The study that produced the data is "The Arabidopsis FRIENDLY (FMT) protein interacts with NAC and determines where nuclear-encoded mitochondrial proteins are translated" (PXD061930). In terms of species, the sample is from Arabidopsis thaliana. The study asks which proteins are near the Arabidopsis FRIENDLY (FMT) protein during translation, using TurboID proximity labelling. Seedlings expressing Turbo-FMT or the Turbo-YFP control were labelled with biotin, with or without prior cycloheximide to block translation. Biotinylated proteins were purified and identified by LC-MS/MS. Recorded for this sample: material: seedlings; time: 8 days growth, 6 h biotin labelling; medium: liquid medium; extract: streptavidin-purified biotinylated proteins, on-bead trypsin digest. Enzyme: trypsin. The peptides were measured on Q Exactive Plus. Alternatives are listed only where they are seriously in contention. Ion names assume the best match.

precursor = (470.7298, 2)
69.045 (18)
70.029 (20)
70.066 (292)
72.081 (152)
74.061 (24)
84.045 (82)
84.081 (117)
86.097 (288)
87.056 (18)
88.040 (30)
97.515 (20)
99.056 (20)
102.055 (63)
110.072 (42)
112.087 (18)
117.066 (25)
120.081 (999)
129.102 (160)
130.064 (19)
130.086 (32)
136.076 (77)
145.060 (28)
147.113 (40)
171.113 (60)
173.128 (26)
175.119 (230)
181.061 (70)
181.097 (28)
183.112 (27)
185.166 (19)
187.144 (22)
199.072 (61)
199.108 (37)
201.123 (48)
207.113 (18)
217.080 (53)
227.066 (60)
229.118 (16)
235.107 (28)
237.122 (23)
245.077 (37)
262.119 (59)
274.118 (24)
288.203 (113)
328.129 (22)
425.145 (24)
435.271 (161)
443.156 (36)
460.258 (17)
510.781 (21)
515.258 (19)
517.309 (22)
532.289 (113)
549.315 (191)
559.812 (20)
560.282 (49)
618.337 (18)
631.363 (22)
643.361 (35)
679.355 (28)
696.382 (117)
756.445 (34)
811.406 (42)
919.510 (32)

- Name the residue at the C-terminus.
  Residue: arginine (R).

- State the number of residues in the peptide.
  It contains 7 residues.

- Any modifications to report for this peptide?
  Nope.

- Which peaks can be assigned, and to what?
  175.119: y(1); 288.203: y(2); 435.271: y(3); 549.315: y(4); 696.382: y(5); 811.406: y(6); 245.077: b(2); 532.289: y(4)-NH3; 679.355: y(5)-NH3; 227.066: b(2)-H2O; 102.055: a(1); 217.080: a(2); 262.119: internal-FN; 84.045: Imm-E-H2O; 86.097: Imm-L/I; 87.056: Imm-N; 88.040: Imm-D; 112.087: Imm-R-NH3; 120.081: Imm-F

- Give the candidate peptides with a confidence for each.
  EDFNFLR
Confidence: confident, 99%

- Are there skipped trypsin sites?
  No.

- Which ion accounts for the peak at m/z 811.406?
  The ion y(6) accounts for m/z 811.406: the last 6 residues (DFNFLR), charge 1+.

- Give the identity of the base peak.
  The peak at m/z 120.081 belongs to Imm-F, i.e. the immonium ion of phenylalanine.

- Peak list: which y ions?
  y1, y2, y3, y4, y5 and y6.